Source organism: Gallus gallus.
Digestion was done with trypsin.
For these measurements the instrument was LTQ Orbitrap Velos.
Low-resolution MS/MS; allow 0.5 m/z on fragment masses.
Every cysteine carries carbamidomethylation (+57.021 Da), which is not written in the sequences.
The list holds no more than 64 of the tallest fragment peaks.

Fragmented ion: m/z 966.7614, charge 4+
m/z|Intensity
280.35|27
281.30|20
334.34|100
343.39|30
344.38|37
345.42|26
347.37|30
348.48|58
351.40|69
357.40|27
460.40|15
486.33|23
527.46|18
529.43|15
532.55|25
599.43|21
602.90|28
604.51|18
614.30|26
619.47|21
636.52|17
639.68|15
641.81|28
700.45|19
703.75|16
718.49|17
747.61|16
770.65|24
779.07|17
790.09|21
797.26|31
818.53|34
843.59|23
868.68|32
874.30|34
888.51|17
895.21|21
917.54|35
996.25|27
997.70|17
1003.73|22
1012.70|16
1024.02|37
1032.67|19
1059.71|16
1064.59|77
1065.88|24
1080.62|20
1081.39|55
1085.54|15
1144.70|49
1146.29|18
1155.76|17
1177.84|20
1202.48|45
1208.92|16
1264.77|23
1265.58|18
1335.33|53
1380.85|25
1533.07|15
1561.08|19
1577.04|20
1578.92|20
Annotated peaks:
m/z 280.35: y4++
m/z 486.33: y8++
m/z 599.43: y10++ +PE
m/z 1561.08: y13+ +YTV
m/z 874.30: y15++ +SV
m/z 1080.62: y19++
m/z 1144.70: y20++ +Q
m/z 334.34: b3+ +VPH
m/z 718.49: b7+
m/z 917.54: b10+ +AGA
m/z 1064.59: b11+ +F
m/z 1264.77: b13+ +LS
m/z 1577.04: b17+
m/z 1059.71: b22++
m/z 1380.85: y12-NH3+
m/z 700.45: b7-H2O+
m/z 1177.84: b12+ or y34+++
m/z 1265.58: b13+ iso1
Candidate sequences:
* VPHVVADAGAFLSGAALQDVAQSVYTVPEVLAEIRDR | high, 90%
Molecular formula: C172H275N47O54 | Calculated monoisotopic mass: 3863.0218 Da | From protein: RNA-binding protein NOB1 (NOB1, F1NRU5) | Residues: 4-40 | Taxon: Gallus gallus | Order taken from the database: V1-H3, V4-D7, A8-A10, L12-S13, G14-L17, D19-Q22, S23-V24, Y25-V27, P28-E29, V30-E33, I34-R37